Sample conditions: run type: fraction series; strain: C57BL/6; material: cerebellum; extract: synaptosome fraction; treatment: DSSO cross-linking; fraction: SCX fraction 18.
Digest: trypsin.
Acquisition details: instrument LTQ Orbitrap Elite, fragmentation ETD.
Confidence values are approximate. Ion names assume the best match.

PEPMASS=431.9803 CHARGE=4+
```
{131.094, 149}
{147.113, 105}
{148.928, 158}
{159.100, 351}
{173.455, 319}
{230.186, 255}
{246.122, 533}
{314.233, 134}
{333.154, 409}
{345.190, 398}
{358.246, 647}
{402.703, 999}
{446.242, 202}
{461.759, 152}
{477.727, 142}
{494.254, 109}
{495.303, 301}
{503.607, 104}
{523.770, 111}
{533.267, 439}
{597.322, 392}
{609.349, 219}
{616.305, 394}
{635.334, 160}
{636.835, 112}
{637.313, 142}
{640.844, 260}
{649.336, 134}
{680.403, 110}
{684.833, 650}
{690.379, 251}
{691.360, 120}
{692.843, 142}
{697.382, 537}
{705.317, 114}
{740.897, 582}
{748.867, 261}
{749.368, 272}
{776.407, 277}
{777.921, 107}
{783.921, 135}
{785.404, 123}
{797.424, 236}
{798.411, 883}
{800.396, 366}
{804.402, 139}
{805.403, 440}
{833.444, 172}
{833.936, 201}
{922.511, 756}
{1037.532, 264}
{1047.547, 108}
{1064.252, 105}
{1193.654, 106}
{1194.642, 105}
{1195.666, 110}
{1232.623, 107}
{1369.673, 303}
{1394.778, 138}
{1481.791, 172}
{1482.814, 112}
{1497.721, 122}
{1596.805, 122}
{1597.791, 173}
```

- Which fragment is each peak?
  402.703,z_7^2
798.411,c_14^2
922.511,c_8
684.833,z_12^2
358.246,c_3
740.897,c_13^2
697.382,c_12^2
246.122,z_2
805.403,z_14^2
533.267,z_5
333.154,z_3
345.190,z_6^2
616.305,z_11^2
597.322,c_10^2
1369.673,z_12+H
495.303,c_4
749.368,z_13^2 M+1
1037.532,c_9
748.867,z_13^2
640.844,c_11^2
230.186,c_2
690.379,z_6+H
609.349,c_5
446.242,z_4
461.759,c_8^2
131.094,z_1
804.402,z_7
523.770,z_9^2
1193.654,c_10
147.113,y_1

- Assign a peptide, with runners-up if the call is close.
  1. VIQHNALEDRSISDK, probability 99%

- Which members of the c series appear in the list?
  c2, c3, c4, c5, c8, c9, c10, c11, c12, c13 and c14.

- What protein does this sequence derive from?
  Dynamin-like GTPase OPA1, mitochondrial (Opa1, P58281), residues 724 to 738; it is shared, with other genes numbering 1.

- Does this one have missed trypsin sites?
  The number of missed sites is 1: after R10.